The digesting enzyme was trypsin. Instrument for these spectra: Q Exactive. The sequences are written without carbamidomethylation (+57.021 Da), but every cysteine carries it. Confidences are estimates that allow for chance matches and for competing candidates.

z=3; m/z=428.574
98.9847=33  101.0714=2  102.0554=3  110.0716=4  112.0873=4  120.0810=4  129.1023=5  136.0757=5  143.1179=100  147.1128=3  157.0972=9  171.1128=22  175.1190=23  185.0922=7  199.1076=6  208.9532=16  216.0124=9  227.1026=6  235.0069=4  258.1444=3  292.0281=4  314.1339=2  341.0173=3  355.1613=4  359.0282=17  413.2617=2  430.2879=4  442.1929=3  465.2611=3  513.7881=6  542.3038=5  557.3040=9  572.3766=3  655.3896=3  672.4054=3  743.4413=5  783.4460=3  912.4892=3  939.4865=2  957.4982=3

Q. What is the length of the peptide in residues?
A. A total of 11 residues.

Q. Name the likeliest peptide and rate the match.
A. GISPEQLEVRR
Certainty: 99%
Not ruled out: n/a

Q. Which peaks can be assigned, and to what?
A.
101.07	imm Q
102.06	imm E
112.09	imm R-NH3
143.12	a2
157.10	internal SP-CO
171.11	b2
175.12	y1
185.09	internal SP
199.11	internal PE-CO
227.10	internal PE
258.14	b3
314.13	internal SPE
355.16	internal PEQ
413.26	y3-NH3
430.29	y3
442.19	internal SPEQ
465.26	y7(2+)
513.79	y8(2+)
542.30	y4-NH3
557.30	y9(2+)
655.39	y5-NH3
783.45	y6-NH3
912.49	y7-NH3

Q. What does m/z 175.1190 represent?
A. m/z 175.1190 = y1; the last residue (R), charge 1+.